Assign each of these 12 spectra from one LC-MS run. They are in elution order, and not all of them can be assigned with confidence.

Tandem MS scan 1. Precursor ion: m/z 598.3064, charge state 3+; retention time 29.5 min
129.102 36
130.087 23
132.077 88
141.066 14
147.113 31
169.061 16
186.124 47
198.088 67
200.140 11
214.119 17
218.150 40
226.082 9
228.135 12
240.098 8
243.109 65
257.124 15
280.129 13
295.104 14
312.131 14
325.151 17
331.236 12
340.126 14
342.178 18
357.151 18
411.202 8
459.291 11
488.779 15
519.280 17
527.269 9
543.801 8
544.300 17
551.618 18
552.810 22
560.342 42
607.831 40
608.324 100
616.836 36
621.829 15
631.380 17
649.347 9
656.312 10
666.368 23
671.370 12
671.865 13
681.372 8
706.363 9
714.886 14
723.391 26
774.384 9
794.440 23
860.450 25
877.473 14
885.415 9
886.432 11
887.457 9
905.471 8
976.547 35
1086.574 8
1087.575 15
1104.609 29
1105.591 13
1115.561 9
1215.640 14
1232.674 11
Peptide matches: unassigned

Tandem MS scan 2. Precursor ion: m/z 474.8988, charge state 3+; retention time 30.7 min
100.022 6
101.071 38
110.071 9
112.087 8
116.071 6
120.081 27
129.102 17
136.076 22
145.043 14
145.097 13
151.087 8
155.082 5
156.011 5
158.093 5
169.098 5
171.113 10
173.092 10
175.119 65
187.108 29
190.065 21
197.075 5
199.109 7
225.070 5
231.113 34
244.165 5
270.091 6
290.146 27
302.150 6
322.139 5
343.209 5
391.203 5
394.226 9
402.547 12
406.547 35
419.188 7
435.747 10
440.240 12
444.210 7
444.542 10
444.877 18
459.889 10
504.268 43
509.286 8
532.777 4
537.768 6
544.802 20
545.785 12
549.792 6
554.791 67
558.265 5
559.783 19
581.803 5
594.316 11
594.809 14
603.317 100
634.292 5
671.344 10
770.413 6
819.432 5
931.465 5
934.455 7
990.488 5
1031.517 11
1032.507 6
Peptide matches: no reliable match

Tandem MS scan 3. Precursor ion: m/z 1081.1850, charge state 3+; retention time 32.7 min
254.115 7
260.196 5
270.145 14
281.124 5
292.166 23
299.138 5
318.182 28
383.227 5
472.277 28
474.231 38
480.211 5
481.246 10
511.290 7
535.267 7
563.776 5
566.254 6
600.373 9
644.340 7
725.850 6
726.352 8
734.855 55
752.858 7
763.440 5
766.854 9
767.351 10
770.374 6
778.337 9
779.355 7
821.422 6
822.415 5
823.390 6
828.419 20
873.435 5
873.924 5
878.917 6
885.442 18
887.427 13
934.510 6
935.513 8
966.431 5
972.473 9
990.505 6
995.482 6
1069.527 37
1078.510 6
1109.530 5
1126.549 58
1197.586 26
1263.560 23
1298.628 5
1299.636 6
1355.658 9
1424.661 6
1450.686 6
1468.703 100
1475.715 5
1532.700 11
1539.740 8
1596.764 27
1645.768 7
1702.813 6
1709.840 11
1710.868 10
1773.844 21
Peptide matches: unidentified

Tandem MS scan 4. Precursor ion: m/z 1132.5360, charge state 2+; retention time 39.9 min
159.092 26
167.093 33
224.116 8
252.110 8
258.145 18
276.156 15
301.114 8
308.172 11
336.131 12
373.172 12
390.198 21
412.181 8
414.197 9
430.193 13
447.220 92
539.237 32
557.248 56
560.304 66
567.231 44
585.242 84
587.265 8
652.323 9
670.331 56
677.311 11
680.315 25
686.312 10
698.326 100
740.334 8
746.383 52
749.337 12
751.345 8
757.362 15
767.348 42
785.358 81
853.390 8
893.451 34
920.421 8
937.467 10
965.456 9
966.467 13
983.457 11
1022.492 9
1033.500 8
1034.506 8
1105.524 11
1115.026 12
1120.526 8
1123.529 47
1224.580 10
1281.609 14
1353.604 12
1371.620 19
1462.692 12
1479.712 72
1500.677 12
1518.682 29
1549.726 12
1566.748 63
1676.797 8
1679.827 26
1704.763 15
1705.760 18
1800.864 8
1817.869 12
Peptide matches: no confident match

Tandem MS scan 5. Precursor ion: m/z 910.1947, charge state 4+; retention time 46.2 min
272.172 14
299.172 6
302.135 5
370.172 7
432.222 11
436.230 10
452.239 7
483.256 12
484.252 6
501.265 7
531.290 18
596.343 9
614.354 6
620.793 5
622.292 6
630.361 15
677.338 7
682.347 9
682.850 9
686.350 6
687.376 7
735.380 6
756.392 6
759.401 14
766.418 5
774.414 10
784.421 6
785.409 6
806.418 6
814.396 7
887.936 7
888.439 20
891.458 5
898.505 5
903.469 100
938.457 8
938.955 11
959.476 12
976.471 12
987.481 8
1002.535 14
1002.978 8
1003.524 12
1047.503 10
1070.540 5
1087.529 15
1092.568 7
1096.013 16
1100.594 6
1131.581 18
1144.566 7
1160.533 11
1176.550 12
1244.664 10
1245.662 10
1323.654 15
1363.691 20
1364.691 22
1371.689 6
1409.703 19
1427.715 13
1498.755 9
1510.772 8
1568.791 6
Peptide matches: unidentified

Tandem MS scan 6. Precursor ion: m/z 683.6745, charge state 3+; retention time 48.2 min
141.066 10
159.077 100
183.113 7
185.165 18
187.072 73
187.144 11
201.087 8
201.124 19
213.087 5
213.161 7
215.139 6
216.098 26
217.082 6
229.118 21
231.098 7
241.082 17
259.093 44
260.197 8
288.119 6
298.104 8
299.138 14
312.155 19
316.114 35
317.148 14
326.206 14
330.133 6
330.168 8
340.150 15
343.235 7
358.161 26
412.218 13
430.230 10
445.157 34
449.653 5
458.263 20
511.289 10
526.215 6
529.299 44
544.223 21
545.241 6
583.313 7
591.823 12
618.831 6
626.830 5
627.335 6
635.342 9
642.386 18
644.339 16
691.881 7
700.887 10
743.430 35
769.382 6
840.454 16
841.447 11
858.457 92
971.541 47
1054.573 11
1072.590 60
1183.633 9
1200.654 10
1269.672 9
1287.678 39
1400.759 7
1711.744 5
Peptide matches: not identified

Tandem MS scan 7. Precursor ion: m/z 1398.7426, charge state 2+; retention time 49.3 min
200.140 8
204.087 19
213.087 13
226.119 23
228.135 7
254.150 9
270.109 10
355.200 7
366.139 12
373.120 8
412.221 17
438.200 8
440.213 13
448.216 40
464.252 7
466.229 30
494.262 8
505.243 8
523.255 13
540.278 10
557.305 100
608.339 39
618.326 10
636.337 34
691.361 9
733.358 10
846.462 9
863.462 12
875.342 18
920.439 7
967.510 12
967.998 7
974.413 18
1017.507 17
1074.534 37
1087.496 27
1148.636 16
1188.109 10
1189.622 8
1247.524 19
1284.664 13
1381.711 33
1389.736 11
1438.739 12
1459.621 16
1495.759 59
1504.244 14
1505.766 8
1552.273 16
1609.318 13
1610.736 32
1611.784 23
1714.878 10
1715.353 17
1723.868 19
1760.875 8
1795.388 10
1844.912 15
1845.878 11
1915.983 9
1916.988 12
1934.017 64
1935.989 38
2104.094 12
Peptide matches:
1. QVPVGPDGLPLLDGGPPLGPFTDGPLDR (0.90)
Backbone bonds with an ion: 12 of 27 | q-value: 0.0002
Peak identities:
200.140 8 a2
204.087 19 ?
213.087 13 internal-PD
226.119 23 ?
228.135 7 b2
254.150 9 internal-PVG
270.109 10 internal-GPD
355.200 7 ?
366.139 12 ?
373.120 8 ?
412.221 17 ?
438.200 8 ?
440.213 13 ?
448.216 40 ?
464.252 7 b5-NH3
466.229 30 internal-PVGPD
494.262 8 ?
505.243 8 ?
523.255 13 internal-PVGPDG
540.278 10 y5-NH3
557.305 100 y5
608.339 39 ?
618.326 10 ?
636.337 34 ?
691.361 9 ?
733.358 10 b8-NH3
846.462 9 ?
863.462 12 b9
875.342 18 ?
920.439 7 y8
967.510 12 y19++
967.998 7 ?
974.413 18 ?
1017.507 17 y9
1074.534 37 y10
1087.496 27 ?
1148.636 16 ?
1188.109 10 ?
1189.622 8 ?
1247.524 19 ?
1284.664 13 y12
1381.711 33 y13
1389.736 11 prec-H2O++
1438.739 12 y14
1459.621 16 ?
1495.759 59 y15
1504.244 14 ?
1505.766 8 ?
1552.273 16 ?
1609.318 13 ?
1610.736 32 ?
1611.784 23 ?
1714.878 10 ?
1715.353 17 ?
1723.868 19 y17
1760.875 8 ?
1795.388 10 ?
1844.912 15 ?
1845.878 11 ?
1915.983 9 y19-H2O
1916.988 12 y19-NH3
1934.017 64 y19
1935.989 38 ?
2104.094 12 y21

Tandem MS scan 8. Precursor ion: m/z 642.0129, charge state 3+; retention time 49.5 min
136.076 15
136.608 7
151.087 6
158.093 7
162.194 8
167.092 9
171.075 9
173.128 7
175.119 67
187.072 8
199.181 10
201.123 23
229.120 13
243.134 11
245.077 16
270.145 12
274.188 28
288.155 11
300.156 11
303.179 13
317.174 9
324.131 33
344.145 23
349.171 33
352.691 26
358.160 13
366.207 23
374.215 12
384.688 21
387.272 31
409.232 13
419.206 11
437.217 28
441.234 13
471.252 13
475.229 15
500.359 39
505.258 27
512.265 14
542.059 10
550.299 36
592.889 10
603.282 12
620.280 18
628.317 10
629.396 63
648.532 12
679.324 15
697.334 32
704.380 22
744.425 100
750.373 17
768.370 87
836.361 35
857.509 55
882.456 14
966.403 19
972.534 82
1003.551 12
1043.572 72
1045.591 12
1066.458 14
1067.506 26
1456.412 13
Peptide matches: unassigned

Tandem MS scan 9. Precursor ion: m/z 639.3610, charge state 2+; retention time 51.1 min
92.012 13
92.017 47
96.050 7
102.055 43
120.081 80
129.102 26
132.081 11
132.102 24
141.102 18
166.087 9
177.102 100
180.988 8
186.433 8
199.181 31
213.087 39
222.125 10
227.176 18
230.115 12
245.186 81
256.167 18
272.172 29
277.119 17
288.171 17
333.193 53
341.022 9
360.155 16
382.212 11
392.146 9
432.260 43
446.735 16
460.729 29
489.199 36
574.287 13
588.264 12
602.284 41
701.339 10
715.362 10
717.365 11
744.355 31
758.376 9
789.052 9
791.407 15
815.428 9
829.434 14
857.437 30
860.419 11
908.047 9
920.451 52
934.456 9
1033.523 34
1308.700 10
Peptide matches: not identified

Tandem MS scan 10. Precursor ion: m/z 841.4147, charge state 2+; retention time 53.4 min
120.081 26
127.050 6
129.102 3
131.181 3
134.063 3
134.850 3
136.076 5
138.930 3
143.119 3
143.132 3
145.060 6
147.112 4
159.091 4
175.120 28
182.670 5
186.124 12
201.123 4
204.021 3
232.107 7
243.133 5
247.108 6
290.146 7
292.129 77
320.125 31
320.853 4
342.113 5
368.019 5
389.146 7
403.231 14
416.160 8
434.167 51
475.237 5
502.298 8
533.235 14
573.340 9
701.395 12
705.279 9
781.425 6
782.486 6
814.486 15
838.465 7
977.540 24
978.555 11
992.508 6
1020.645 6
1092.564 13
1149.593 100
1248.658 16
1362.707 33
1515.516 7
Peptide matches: no reliable match

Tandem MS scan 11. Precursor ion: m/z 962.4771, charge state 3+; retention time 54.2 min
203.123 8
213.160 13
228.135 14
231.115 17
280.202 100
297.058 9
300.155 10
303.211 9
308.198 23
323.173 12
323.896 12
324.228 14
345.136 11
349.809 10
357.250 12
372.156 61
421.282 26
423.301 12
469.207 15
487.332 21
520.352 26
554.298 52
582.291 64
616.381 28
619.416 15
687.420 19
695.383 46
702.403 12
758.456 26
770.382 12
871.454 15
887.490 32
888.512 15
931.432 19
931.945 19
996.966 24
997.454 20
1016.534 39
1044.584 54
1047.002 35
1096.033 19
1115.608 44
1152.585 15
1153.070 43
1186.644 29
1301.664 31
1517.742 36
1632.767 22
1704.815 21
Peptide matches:
1. [-17.0265]-QYPPILVVMASADSEDAVEEAAEALRK (0.99)
Backbone bonds with an ion: 18 of 26 | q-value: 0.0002
Peak identities:
203.123 8 internal-VM-CO
213.160 13 internal-LV
228.135 14 ?
231.115 17 internal-VM
280.202 100 ?
297.058 9 ?
300.155 10 internal-AVE
303.211 9 y2
308.198 23 internal-PPI
323.173 12 ?
323.896 12 ?
324.228 14 internal-PIL
345.136 11 ?
349.809 10 ?
357.250 12 ?
372.156 61 b3
421.282 26 internal-PPIL
423.301 12 ?
469.207 15 b4
487.332 21 y4
520.352 26 internal-PPILV
554.298 52 a5
582.291 64 b5
616.381 28 y5
619.416 15 internal-PPILVV
687.420 19 y6
695.383 46 b6
702.403 12 ?
758.456 26 y7
770.382 12 ?
871.454 15 ?
887.490 32 y8
888.512 15 ?
931.432 19 y18++
931.945 19 ?
996.966 24 y19++
997.454 20 ?
1016.534 39 y9
1044.584 54 ?
1047.002 35 ?
1096.033 19 y21++
1115.608 44 y10
1152.585 15 y22++
1153.070 43 ?
1186.644 29 y11
1301.664 31 y12
1517.742 36 y14
1632.767 22 y15
1704.815 21 ?

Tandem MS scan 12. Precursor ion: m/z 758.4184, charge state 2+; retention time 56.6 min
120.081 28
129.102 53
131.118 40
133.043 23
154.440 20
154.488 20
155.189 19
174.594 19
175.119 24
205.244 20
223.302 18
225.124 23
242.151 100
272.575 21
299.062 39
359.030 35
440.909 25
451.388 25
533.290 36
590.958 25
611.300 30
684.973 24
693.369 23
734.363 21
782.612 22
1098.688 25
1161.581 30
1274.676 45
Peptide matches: none found

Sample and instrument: The sample originates from Sus scrofa domesticus. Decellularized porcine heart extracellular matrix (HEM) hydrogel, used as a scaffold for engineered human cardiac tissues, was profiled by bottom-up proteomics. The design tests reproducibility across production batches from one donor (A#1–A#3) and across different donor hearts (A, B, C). The sample: material: decellularized heart extracellular matrix hydrogel. Digestion was done with trypsin. The spectra come from Q Exactive HF, and fragmentation was by HCD.